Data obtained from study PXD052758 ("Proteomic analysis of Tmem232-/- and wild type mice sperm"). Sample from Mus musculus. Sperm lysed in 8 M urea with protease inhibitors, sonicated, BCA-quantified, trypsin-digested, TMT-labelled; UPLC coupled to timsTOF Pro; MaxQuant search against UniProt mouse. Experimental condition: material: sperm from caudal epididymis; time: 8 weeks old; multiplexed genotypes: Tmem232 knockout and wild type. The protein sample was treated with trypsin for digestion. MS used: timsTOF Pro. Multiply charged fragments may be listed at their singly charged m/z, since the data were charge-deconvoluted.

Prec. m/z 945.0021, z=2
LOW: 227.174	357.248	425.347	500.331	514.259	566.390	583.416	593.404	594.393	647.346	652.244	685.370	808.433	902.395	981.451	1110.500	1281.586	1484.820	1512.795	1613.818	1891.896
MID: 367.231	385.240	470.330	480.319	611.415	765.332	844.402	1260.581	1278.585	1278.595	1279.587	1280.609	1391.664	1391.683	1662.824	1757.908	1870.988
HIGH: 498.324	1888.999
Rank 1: LLSALLPAEHC(+57.02)GIHTGSL
Chance of being right: 0.99
Modifications: carbamidomethylation on C11
Formula: C83H137N23O25S
Precursor mass error: +1.0 ppm
Share of listed intensity explained: 76%
Backbone bonds with an ion: 11 of 17
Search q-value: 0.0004
Source protein: Serine (or cysteine) peptidase inhibitor, clade A (alpha-1 antiproteinase, antitrypsin), member 16 (Serpina16, D3Z660)
Neutral mass: 1887.990 Da
Termini: one end was not made by the enzyme
Marked peaks: b2 (227.174), a4 (357.248), b4-H2O (367.231), b4 (385.240), a5 (470.330), b5-H2O (480.319), b5 (498.324), y5 (514.259), a6 (583.416), b6-H2O (593.404), b6 (611.415), internal PAEHC(+57.02)G (652.244), y8 (844.402), y9 (981.451), y10 (1110.500), y12-H2O (1260.581), y12 (1278.585), y12 iso1 (1279.587), y13 (1391.683), b14 (1512.795), b15 (1613.818), y16 (1662.824), b17 (1757.908), prec (1888.999)